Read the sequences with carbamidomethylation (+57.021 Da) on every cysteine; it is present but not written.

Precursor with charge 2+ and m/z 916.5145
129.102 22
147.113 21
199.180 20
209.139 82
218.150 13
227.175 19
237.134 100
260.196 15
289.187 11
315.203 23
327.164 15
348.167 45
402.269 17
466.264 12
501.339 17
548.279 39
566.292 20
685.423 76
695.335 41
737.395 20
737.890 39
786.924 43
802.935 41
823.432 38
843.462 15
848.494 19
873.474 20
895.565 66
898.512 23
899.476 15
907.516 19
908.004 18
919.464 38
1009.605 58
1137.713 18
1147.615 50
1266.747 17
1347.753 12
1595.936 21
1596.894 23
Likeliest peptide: HVETVEKNPLPSAAVLK
Probability: 99%
Molecular formula: C82H138N22O25
Calculated mass: 1831.0203 Da
Precursor error: -3.2 ppm
Bond coverage: 10 of 16
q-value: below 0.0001
Protein's organism: Nematostella vectensis
Precursor neutral mass: 1831.014 Da
Order not shown by the fragments: H1-V2, E3-V5, P9-L10, P11-S12
Peak identities: 147.11 y1, 260.20 y2, 501.34 y5, 685.42 y7, 895.57 y9, 1009.61 y10, 1137.71 y11, 1266.75 y12, 237.13 b2, 566.29 b5, 695.34 b6, 823.43 b7, 1147.62 b10, 737.40 b14²⁺, 786.92 b15²⁺, 843.46 b16²⁺, 129.10 y1-H2O, 348.17 b3-H2O, 548.28 b5-H2O, 919.46 b8-H2O, 209.14 a2, 907.52 prec-H2O²⁺, 908.00 prec-NH3²⁺, 327.16 PSAA internal, 466.26 PLPSA internal

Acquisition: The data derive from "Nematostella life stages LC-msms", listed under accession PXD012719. The sample is from Nematostella vectensis. The digesting enzyme was trypsin. The instrument in this experiment was Q Exactive; ions were fragmented by HCD.